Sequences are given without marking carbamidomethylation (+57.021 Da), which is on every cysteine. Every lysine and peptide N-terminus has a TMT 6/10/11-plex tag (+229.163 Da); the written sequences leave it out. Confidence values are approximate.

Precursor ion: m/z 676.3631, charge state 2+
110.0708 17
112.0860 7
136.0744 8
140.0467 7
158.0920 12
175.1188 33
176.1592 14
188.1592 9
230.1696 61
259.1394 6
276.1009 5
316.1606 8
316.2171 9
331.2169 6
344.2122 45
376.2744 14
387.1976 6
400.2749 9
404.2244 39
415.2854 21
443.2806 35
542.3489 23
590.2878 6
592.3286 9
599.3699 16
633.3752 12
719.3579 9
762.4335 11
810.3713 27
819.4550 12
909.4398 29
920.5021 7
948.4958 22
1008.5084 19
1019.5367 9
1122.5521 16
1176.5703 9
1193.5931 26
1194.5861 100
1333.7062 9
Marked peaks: y1 +R at 175.1188 | y4 +AGT at 404.2244 | y6 +GE at 590.2878 | y8 +GY at 810.3713 | y9 +V at 909.4398 | y10 +V at 1008.5084 | b1 +N at 344.2122 | b2 +V at 443.2806 | b3 +V at 542.3489 | b4 +G at 599.3699 | b5 +Y at 762.4335 | b6 +G at 819.4550 | b7 +E at 948.4958 | b8 +A at 1019.5367 | y1-NH3 at 158.0920 | y2-NH3 at 259.1394 | y3-NH3 at 316.1606 | y4-NH3 at 387.1976 | a1 at 316.2171 | a2 at 415.2854 | a7 at 920.5021 | immonium R-NH3 at 112.0860 | immonium Y at 136.0744 | cleaved tag at 230.1696
Candidates:
* NVVGYGEAGTR (very strong, 99%)
Modified residues: only the fixed ones
Calculated mass: 1350.7095 Da
Bonds covered: 9 of 10
Measured neutral mass: 1350.712 Da

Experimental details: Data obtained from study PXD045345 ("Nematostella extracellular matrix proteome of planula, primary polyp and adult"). The sample derives from Nematostella vectensis. Conditions of this sample: material: decellularized mesoglea (extracellular matrix). The peptides come from proteins digested with trypsin. Instrument = Q Exactive.